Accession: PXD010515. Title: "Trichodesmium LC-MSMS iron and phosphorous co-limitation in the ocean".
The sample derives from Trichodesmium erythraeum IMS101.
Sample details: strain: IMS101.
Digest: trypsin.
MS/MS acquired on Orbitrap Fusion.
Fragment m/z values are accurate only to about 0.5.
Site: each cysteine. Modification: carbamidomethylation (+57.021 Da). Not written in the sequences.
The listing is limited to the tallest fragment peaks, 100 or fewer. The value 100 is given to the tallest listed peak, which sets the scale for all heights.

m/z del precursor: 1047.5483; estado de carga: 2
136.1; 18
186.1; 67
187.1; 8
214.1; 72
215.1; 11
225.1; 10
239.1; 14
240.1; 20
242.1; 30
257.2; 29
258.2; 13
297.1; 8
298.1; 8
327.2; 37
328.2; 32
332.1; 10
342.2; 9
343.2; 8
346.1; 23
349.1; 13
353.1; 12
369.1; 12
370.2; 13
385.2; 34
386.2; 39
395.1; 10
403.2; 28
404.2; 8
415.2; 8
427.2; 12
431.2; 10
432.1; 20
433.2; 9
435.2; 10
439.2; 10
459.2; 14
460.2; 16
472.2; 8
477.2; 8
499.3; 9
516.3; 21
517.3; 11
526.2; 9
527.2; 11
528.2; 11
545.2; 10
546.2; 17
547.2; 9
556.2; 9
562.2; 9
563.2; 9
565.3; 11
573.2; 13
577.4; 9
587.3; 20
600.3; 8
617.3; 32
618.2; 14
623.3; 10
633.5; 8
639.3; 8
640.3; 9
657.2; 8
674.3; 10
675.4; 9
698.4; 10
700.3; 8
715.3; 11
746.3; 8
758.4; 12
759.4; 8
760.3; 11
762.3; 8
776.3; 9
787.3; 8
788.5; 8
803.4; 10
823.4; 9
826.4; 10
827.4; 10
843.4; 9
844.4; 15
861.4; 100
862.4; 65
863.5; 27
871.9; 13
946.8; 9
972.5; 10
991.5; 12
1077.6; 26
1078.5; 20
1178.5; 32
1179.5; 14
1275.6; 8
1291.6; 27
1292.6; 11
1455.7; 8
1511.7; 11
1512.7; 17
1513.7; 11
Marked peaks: 403.2 = y3 +QQK, 516.3 = y4 +I, 617.3 = y5 +T, 861.4 = y7 +PF, 1077.6 = y9 +SE, 1178.5 = y10 +T, 1291.6 = y11 +L, 1511.7 = y13 +GY, 214.1 = b2 +NV, 327.2 = b3 +I, 640.3 = b6 +QQG, 803.4 = b7 +Y, 257.2 = y2-H2O, 385.2 = y3-H2O, 386.2 = y3-NH3, 499.3 = y4-NH3, 600.3 = y5-NH3, 746.3 = y6-H2O, 844.4 = y7-NH3, 972.5 = y8-H2O, 565.3 = b5-H2O, 623.3 = b6-NH3, 186.1 = a2, 427.2 = a4, 136.1 = immonium Y, 404.2 = y3 M+1, 618.2 = y5 M+1, 862.4 = y7 M+1, 1078.5 = y9 M+1, 1179.5 = y10 M+1, 1292.6 = y11 M+1
Suggested sequence: NVIQQGYLTSEPFTIQQK - 0.99
Modifications: none
Chemical formula: C94H148N24O30
Calculated monoisotopic mass: 2093.0793 Da
Mass error: +1.3 ppm
Intensity explained: 50%
Cleavages seen: 11 of 17
Organism: Trichodesmium erythraeum
Observed mass: 2093.082 Da